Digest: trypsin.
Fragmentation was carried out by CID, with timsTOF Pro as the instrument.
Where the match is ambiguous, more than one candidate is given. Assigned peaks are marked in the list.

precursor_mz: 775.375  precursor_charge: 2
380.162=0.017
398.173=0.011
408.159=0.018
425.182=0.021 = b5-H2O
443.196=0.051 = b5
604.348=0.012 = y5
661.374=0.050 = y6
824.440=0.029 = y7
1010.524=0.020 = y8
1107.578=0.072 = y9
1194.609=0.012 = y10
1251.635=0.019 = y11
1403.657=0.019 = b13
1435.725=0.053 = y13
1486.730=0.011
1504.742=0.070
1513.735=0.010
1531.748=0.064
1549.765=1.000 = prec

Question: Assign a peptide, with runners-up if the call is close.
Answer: [+57.0215]-GPSGSPWYGSDRVK [fairly high, 85%]